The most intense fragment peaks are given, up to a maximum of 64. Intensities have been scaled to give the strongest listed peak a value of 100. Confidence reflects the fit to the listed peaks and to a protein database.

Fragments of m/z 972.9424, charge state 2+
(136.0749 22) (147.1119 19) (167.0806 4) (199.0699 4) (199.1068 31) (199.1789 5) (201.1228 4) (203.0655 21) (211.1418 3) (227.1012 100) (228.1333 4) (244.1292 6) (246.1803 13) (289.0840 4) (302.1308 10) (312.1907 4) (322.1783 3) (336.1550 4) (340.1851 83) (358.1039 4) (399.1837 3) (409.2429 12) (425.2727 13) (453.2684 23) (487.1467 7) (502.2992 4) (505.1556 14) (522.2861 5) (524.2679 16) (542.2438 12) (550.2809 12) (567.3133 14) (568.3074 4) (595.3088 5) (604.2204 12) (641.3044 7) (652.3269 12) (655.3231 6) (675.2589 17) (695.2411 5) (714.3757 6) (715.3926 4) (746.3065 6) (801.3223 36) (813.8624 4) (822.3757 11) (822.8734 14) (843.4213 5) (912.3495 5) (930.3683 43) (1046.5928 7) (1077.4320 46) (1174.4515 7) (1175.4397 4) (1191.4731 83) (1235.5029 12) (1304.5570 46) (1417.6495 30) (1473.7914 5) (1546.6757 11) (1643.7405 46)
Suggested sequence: SDVPELLNFEC(mmts)GADYVK
Match probability: 99%
Also possible: n/a
Calculated mass: 1943.8645 Da; Intensity explained: 80%; Backbone bonds with an ion: 15 of 16; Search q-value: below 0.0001; Source protein: Phosphoacetylglucosamine mutase (PCM1, P38628); Protein positions: 260-276; Neutral mass: 1943.870 Da
Peak assignments: immonium Y at 136.0749 | y1 at 147.1119 | int(PE-CO) at 199.1068 | b2 at 203.0655 | int(PE) at 227.1012 | int(LN) at 228.1333 | y2 at 246.1803 | b3 at 302.1308 | int(PEL) at 340.1851 | b4 at 399.1837 | y3 at 409.2429 | int(PELL) at 453.2684 | y4 at 524.2679 | int(PELLN) at 567.3133 | y5 at 595.3088 | b6 at 641.3044 | y6 at 652.3269 | int(PELLNF) at 714.3757 | y7 at 801.3223 | y14-NH3++ at 813.8624 | y14++ at 822.3757 | y14++ M+1 at 822.8734 | y8-H2O at 912.3495 | y8 at 930.3683 | y9 at 1077.4320 | y10-NH3 at 1174.4515 | y10 at 1191.4731 | y11 at 1304.5570 | y12 at 1417.6495 | y13 at 1546.6757 | y14 at 1643.7405

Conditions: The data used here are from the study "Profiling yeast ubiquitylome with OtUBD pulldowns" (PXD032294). Sample origin: Saccharomyces cerevisiae. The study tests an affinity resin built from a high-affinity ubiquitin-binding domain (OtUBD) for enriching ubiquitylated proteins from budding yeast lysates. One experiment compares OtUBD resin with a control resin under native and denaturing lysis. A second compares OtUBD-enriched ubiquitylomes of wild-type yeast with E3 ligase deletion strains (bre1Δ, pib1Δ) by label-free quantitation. Experimental condition: material: whole cell lysate, affinity pulldown eluate; medium: YPD; time: mid-exponential phase. Protein digestion was performed with trypsin. The experiment used Q Exactive as its mass spectrometer.